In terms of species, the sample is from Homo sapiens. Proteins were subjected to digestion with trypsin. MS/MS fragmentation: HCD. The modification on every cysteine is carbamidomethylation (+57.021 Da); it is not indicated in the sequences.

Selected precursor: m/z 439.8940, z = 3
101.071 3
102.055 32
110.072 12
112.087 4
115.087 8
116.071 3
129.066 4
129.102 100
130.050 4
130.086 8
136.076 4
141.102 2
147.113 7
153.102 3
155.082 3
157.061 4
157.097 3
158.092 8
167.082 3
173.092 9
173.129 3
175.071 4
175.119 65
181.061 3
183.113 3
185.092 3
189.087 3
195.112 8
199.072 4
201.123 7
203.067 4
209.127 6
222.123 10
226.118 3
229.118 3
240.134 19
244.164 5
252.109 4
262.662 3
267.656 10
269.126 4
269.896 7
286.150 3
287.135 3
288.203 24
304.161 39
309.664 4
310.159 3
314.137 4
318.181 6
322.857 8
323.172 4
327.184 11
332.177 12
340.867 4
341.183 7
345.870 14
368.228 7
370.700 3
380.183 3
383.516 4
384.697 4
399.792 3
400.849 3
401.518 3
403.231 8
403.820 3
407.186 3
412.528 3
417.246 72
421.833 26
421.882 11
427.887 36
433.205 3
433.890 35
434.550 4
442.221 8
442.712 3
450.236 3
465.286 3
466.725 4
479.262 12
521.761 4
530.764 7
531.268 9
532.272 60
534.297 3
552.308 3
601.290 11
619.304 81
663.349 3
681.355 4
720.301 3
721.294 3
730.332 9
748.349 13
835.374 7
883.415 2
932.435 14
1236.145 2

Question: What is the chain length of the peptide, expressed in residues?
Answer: It has 11 residues.

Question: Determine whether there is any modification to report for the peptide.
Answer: Modifications to report: none.

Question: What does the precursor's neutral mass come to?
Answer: 1316.660 Da, the result of (m/z minus 1.00728) times 3.

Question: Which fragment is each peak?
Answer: 102.055 a1; 112.087 imm R-NH3; 157.097 internal PS-CO; 158.092 y1-NH3; 167.082 internal PS-H2O; 175.071 internal SD-CO; 175.119 y1; 185.092 internal PS; 201.123 internal DL-CO; 203.067 internal SD; 209.127 y3²⁺; 229.118 internal DL; 240.134 b2-H2O; 286.150 y2-H2O; 287.135 y2-NH3; 304.161 y2; 310.159 y5²⁺; 314.137 internal PSE; 341.183 b6-H2O²⁺; 368.228 b3-H2O; 384.697 b7-H2O²⁺; 417.246 y3; 433.890 parent-H2O³⁺; 442.712 b8-NH3²⁺; 465.286 b4-H2O; 466.725 y8²⁺; 521.761 y9-H2O²⁺; 530.764 y9²⁺; 532.272 y4; 552.308 b5-H2O; 601.290 y5-H2O; 619.304 y5; 681.355 b6-H2O; 730.332 y6-H2O; 748.349 y6; 835.374 y7; 883.415 b8-H2O; 932.435 y8

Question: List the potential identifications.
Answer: {"EKKPSESDLER": 0.99}

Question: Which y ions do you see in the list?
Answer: y1, y2, y3, y4, y5, y6, y7, y8 and y9.